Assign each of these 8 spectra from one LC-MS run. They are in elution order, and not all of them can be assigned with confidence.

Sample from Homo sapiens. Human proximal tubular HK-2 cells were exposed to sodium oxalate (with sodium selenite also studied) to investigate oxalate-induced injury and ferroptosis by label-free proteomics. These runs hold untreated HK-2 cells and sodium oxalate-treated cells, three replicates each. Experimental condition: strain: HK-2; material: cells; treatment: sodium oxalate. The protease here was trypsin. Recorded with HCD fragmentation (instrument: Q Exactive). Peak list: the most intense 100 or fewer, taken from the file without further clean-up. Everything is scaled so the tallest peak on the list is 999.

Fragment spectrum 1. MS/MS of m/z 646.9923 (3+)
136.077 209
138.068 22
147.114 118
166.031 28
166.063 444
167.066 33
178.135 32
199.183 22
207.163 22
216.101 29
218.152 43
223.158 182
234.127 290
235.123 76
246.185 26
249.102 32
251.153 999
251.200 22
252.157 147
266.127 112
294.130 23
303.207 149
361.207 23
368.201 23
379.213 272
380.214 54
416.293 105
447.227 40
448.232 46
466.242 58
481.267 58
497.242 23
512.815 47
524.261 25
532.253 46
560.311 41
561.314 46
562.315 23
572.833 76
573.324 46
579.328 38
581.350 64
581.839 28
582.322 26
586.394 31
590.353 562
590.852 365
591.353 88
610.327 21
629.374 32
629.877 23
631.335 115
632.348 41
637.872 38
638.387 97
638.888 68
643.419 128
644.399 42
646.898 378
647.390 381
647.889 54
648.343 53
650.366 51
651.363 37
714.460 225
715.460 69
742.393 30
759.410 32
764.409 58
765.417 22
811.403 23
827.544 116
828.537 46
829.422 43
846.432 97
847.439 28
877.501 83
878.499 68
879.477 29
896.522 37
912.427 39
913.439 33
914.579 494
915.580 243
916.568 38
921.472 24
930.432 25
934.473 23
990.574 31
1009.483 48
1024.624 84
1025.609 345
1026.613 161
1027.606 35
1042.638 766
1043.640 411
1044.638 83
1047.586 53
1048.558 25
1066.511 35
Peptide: HPVFYQGTYSQALNDAK, probability 0.90
Matched intensity: 10% | Residues whose order the peaks leave open: H1-P2, V3-F4, Y5-G7, N14-D15
Annotation: 136.077 [imm. Y], 147.114 [y1], 218.152 [y2], 235.123 [b2], 447.227 [y4], 481.267 [b4], 560.311 [y5], 631.335 [y6], 742.393 [y7-NH3], 759.410 [y7], 811.403 [b7-H2O], 829.422 [b7], 846.432 [y8], 847.439 [y8 13C], 912.427 [b8-H2O], 913.439 [b8-H2O 13C], 930.432 [b8], 1009.483 [y9]

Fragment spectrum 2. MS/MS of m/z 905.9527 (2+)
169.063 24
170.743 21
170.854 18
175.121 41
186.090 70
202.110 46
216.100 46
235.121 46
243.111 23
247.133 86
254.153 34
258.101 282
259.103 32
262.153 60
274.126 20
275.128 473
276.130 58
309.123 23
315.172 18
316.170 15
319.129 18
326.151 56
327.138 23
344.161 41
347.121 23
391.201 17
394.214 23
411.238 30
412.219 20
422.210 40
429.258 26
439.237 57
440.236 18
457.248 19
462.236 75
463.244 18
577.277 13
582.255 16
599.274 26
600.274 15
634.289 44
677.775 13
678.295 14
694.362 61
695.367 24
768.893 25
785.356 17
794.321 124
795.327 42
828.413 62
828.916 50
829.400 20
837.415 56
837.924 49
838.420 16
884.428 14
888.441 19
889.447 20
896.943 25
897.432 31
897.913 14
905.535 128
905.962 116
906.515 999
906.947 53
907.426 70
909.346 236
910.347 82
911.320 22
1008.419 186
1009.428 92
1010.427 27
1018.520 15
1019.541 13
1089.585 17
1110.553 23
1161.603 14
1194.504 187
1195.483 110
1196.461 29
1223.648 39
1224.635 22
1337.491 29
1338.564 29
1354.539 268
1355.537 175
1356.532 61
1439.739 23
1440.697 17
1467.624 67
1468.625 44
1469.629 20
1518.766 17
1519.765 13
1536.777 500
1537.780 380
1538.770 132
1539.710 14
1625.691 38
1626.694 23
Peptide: HHPTDITSLDQYVER, probability 0.99
Matched intensity: 31% | Residues whose order the peaks leave open: T4-D5, T7-D10, Q11-E14
Annotation: 175.121 [y1], 247.133 [a2], 275.128 [b2], 276.130 [b2 13C], 391.201 [internal QYV], 694.362 [y5], 695.367 [y5 13C], 768.893 [y13^2], 828.413 [y14-H2O^2], 828.916 [y14-H2O^2 13C], 837.415 [y14^2], 837.924 [y14^2 13C], 838.420 [y14^2 13C2], 896.943 [precursor-H2O^2], 897.432 [precursor-NH3^2], 1110.553 [y9], 1223.648 [y10], 1439.739 [y12], 1518.766 [y13-H2O], 1519.765 [y13-H2O 13C], 1536.777 [y13], 1537.780 [y13 13C], 1538.770 [y13 13C2]

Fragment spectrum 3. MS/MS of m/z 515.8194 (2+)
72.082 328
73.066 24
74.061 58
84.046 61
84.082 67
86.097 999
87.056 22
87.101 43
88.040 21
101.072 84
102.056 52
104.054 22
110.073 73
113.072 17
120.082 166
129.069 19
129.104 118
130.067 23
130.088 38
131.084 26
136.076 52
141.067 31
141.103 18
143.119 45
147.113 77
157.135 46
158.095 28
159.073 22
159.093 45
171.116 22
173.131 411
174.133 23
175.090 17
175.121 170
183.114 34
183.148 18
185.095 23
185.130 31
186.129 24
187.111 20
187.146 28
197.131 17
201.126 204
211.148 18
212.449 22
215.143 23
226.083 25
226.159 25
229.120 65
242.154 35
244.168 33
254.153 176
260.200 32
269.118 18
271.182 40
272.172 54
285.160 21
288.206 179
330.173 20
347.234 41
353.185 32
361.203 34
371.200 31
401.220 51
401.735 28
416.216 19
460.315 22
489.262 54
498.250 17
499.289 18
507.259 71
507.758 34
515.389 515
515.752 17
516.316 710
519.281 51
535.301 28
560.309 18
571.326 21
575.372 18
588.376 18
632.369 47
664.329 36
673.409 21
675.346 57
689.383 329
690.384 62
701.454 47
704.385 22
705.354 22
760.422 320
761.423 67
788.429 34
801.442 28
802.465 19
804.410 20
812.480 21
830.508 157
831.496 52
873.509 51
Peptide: TVELQISLK, probability 0.95
Matched intensity: 38% | Residues whose order the peaks leave open: T1-V2
Annotation: 72.082 [imm. V], 74.061 [a1], 84.046 [imm. E-H2O], 84.082 [imm. K-NH3], 86.097 [imm. L/I], 87.101 [imm. L/I 13C], 101.072 [imm. Q], 102.056 [imm. E], 129.104 [y1-H2O], 130.088 [y1-NH3], 147.113 [y1], 173.131 [a2], 174.133 [a2 13C], 183.114 [b2-H2O], 201.126 [b2], 260.200 [y2], 330.173 [b3], 347.234 [y3], 460.315 [y4], 588.376 [y5], 701.454 [y6], 812.480 [y7-H2O], 830.508 [y7]

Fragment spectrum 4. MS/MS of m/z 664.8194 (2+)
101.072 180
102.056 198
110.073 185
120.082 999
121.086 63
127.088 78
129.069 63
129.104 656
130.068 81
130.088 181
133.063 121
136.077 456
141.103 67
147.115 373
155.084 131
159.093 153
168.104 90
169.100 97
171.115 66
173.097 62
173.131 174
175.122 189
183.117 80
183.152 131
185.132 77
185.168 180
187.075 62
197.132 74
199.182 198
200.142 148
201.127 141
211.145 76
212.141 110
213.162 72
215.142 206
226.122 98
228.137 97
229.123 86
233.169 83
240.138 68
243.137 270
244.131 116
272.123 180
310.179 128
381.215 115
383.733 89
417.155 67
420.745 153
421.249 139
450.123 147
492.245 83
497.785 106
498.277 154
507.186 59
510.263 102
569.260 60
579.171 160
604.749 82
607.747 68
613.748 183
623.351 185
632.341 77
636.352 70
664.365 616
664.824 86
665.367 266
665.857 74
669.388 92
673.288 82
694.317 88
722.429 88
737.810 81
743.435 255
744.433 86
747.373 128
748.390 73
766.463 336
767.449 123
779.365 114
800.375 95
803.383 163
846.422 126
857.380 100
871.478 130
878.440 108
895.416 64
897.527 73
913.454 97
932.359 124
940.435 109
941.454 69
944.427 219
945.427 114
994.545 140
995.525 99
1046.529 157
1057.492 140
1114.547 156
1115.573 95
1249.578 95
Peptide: DGVLSYFENER, probability 0.80; something else, probability 0.20
Annotation: 102.056 [imm. E], 120.082 [imm. F], 121.086 [imm. F 13C], 136.077 [imm. Y], 175.122 [y1], 244.131 [a3], 272.123 [b3], 694.317 [y5], 857.380 [y6], 944.427 [y7], 945.427 [y7 13C], 1057.492 [y8]

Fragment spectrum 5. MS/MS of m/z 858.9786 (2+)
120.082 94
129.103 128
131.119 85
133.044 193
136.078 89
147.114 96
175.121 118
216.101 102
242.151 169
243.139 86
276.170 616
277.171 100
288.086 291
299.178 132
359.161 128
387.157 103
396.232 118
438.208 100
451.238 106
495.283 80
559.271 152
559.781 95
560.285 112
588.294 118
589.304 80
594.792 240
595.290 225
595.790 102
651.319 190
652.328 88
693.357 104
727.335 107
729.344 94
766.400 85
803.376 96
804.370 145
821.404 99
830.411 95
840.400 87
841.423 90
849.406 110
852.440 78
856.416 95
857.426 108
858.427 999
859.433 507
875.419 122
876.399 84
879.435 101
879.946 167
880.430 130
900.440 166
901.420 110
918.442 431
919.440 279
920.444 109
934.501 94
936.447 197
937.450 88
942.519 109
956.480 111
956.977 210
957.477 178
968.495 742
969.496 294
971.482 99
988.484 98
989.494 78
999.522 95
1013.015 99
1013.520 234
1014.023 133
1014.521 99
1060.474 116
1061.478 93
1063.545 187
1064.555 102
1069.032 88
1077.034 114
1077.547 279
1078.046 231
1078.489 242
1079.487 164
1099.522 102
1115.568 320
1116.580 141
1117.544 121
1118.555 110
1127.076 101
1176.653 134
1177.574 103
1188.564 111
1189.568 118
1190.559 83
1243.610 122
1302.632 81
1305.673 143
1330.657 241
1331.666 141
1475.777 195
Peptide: LQGLEIELQSQLSMK, probability 0.65; IQGLEIELQSQLSMK, probability 0.25
Mass alone cannot separate the I and L versions.
Annotation for the leading candidate: 129.103 [y1-H2O], 147.114 [y1], 242.151 [b2], 693.357 [y6], 766.400 [b7-NH3], 821.404 [y7], 934.501 [y8], 1063.545 [y9], 1064.555 [y9 13C], 1305.673 [y11], 1475.777 [y13]

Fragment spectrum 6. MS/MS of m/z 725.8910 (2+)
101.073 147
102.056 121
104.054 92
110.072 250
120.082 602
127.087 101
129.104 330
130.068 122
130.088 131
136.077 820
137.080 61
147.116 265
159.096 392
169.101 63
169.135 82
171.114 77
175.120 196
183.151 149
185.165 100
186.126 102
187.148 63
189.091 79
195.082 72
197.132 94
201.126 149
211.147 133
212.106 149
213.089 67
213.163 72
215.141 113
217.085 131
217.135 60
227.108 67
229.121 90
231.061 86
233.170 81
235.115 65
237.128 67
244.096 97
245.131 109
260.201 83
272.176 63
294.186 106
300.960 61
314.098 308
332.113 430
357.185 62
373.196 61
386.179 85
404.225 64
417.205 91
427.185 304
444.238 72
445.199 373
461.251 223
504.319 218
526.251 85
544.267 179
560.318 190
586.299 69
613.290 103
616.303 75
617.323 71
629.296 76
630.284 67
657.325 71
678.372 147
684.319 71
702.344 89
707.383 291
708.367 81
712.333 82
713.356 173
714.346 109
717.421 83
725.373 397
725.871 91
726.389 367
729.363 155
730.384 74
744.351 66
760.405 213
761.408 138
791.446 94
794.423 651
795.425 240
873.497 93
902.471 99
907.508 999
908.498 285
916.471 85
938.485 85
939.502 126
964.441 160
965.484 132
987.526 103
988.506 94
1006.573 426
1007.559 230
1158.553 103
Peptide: DDTLVLSFVGQTR, probability 0.99
Matched intensity: 36% | Residues whose order the peaks leave open: Q11-T12
Annotation: 101.073 [imm. Q], 120.082 [imm. F], 175.120 [y1], 231.061 [b2], 314.098 [b3-H2O], 332.113 [b3], 404.225 [y3], 427.185 [b4-H2O], 445.199 [b4], 461.251 [y4], 526.251 [b5-H2O], 544.267 [b5], 560.318 [y5], 707.383 [y6], 794.423 [y7], 795.425 [y7 13C], 907.508 [y8], 1006.573 [y9], 1158.553 [b11-NH3]

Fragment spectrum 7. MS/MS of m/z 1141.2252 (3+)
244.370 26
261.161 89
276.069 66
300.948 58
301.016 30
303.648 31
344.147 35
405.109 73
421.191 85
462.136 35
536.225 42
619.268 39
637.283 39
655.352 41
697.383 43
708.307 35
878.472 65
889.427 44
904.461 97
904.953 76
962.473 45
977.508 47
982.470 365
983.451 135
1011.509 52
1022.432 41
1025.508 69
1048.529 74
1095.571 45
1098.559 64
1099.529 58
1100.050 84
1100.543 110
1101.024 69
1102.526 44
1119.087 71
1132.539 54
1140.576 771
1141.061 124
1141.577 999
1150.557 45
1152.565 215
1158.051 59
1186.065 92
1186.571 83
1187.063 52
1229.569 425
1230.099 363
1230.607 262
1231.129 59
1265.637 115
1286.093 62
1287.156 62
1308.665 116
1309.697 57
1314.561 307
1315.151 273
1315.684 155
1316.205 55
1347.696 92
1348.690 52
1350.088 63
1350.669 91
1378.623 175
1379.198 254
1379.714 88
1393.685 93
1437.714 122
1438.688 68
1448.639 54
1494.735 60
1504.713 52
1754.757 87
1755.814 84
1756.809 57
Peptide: no reliable match

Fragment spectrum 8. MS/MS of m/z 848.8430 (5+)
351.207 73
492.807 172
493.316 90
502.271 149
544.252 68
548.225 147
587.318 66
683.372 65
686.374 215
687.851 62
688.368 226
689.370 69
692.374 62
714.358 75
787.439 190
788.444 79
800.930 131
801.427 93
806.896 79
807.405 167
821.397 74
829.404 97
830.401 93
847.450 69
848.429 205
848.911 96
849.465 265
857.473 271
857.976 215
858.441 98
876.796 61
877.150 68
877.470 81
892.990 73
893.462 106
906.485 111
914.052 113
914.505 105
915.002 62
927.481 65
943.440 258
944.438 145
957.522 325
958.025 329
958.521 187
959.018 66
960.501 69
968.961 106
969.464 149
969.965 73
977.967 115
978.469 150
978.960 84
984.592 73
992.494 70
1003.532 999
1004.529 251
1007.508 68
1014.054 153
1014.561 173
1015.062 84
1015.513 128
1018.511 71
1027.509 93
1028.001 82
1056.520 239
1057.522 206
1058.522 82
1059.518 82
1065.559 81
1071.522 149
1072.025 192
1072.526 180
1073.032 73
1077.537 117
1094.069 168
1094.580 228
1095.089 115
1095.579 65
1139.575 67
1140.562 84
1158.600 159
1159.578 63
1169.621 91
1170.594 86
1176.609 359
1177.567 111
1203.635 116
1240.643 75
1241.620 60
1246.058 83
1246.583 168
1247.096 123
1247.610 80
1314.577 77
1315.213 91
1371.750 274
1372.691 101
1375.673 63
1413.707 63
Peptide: C[Pyro-carbamidomethyl]KFEPPLFHPNVYPSGTVC[Carbamidomethyl]LSILEEDKDWRPAITIK, probability 0.40; something else, probability 0.60
Annotation: 492.807 [y8^2], 502.271 [internal KFEP], 548.225 [b4], 800.930 [y13^2], 801.427 [y13^2 13C], 806.896 [b13^2], 857.473 [y14^2], 857.976 [y14^2 13C], 876.796 [y23^3], 957.522 [y16^2], 958.025 [y16^2 13C], 958.521 [y16^2 13C2], 959.018 [y16^2 13C3], 968.961 [b17-H2O^2], 969.464 [b17-NH3^2], 969.965 [b17-NH3^2 13C], 977.967 [b17^2], 978.469 [b17^2 13C], 984.592 [y8], 1014.054 [y17^2], 1014.561 [y17^2 13C], 1015.062 [y17^2 13C2], 1018.511 [b18-H2O^2], 1027.509 [b18^2], 1094.069 [y18^2], 1094.580 [y18^2 13C], 1095.089 [y18^2 13C2]